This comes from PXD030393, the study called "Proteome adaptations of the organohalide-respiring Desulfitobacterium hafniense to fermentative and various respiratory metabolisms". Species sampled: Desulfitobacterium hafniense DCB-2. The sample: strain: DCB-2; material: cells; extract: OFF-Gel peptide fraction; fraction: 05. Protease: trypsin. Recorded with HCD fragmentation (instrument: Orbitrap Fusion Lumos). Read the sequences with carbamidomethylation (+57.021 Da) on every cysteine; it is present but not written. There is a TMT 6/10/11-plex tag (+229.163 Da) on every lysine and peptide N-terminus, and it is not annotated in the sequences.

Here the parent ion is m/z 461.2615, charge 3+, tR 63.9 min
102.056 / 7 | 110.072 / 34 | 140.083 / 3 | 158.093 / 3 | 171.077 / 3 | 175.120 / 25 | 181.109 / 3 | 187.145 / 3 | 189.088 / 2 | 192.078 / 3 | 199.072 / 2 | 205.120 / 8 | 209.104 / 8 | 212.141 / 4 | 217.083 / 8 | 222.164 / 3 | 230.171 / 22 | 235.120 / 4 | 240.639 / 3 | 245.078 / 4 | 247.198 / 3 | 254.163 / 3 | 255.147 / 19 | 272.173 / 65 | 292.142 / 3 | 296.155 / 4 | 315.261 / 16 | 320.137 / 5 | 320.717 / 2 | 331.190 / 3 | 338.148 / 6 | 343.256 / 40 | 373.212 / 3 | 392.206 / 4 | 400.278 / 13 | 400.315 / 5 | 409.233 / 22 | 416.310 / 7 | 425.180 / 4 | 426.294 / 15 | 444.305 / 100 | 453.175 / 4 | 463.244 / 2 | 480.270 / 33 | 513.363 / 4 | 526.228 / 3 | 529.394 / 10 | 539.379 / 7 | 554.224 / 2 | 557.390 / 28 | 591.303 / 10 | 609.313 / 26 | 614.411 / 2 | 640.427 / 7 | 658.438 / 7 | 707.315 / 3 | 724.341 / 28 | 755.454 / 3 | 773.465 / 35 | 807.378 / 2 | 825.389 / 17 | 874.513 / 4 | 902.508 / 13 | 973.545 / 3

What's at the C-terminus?
The residue is arginine (R).

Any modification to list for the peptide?
None.

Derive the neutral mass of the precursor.
In daltons, 1380.763, from (m/z − 1.00728) × 3.

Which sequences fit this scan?
ITITDEAHPR 0.99

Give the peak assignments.
Imm-E 102.06, Imm-H 110.07, y1-NH3 158.09, y1 175.12, int AH-CO 181.11, int TD-CO 189.09, int TD-H2O 199.07, y3++ 205.12, int AH 209.10, int TD 217.08, intact tag 230.17, int HP 235.12, y4++ 240.64, int DE 245.08, y2-H2O 254.16, y2-NH3 255.15, y2 272.17, y5-H2O++ 296.16, a1 315.26, int EAH-H2O 320.14, int EAH 338.15, b1 343.26, y3-NH3 392.21, y3 409.23, a2 416.31, b2-H2O 426.29, b2 444.31, int DEAH 453.18, y4-NH3 463.24, y4 480.27, a3 529.39, b3-H2O 539.38, b3 557.39, y5-H2O 591.30, y5 609.31, b4-H2O 640.43, b4 658.44, y6-NH3 707.32, y6 724.34, b5-H2O 755.45, b5 773.47, y7-H2O 807.38, y7 825.39, a6 874.51, b6 902.51, b7 973.55

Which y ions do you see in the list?
y1, y2, y3, y4, y5, y6 and y7.

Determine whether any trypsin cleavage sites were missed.
It has none.

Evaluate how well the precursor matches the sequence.
The mass error is +4.5 ppm, as the calculated m/z is 461.2594.